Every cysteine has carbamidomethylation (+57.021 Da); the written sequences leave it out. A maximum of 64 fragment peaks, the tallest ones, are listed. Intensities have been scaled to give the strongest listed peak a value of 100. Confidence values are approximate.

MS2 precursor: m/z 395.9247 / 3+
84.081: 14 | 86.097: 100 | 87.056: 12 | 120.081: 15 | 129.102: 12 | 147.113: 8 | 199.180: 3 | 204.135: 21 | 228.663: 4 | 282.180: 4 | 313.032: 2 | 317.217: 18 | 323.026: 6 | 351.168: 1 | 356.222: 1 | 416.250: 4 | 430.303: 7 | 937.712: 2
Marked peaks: 84.081 imm. K-NH3, 86.097 imm. L/I, 87.056 imm. N, 129.102 y1-H2O, 147.113 y1, 204.135 y2, 317.217 y3, 416.250 b4, 430.303 y4
Assignment: SKSLINLLIGK (confident)
Modified residues: none
Chemical formula: C54H100N14O15
Calculated monoisotopic mass: 1184.7493 Da
Precursor mass error: +2.5 ppm
Explained intensity: 84%
Bond coverage: 5 of 10
Protein match: ATPase AAA-type core domain-containing protein (PP_0640, Q88Q58)
Measured neutral mass: 1184.752 Da
Order taken from the database: S1-L4, I5-L7

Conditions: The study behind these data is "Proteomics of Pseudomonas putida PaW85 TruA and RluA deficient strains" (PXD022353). The sample is from Pseudomonas putida KT2440. Conditions of this sample: strain: PaW85 (KT2440 isogenic); material: whole cells; genotype: wild type; medium: M9 glucose + casamino acids; time: mid-log phase. Proteins were proteolysed with trypsin. Instrument for these spectra: LTQ Orbitrap XL.